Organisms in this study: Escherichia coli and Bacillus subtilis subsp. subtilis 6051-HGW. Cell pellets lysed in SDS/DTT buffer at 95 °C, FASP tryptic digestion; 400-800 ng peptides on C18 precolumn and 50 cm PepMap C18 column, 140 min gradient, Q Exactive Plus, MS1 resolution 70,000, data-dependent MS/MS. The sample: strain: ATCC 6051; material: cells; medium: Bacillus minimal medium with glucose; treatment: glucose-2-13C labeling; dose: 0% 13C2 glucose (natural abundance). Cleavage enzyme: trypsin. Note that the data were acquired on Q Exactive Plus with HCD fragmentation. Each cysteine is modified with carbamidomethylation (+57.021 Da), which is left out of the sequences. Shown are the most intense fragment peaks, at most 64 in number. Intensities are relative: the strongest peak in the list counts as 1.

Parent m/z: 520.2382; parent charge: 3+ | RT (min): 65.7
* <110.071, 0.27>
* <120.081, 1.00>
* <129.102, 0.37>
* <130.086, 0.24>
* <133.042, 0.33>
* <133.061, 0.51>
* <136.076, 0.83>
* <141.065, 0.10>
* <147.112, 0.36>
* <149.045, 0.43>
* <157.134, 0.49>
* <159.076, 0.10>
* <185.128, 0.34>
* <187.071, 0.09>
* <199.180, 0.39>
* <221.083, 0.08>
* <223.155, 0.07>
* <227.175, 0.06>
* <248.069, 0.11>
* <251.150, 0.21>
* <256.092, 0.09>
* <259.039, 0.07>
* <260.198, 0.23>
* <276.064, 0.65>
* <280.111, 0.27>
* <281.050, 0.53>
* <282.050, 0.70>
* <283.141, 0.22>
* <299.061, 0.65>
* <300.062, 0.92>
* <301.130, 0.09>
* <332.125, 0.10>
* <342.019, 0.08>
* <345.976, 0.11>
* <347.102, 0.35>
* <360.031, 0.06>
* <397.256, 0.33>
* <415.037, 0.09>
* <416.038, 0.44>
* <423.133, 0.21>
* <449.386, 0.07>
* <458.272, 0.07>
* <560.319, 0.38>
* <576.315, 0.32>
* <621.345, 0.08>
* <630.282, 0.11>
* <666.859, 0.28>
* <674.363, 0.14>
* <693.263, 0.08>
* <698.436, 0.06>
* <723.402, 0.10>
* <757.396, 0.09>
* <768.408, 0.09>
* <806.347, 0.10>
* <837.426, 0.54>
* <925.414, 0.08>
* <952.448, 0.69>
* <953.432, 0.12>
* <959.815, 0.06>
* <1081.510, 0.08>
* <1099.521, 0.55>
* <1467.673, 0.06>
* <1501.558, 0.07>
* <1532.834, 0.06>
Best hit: IADCFDYNYHLK
Match probability: 99%
Elemental formula: C71H99N17O21S; Theoretical neutral mass: 1557.6922 Da; Protein: Adenylosuccinate lyase (purB, P12047); Location: 408-419; Taxon: Bacillus subtilis
Peak assignments: {"110.071": "immonium H", "120.081": "immonium F", "129.102": "y1-H2O", "130.086": "y1-NH3", "133.042": "immonium C(cam)", "136.076": "immonium Y", "147.112": "y1", "157.134": "a2", "185.128": "b2", "260.198": "y2", "347.102": "internal ADC", "397.256": "y3", "423.133": "internal DCF", "560.319": "y4", "630.282": "y9^2+", "674.363": "y5", "837.426": "y6", "952.448": "y7", "1081.510": "y8-H2O", "1099.521": "y8"}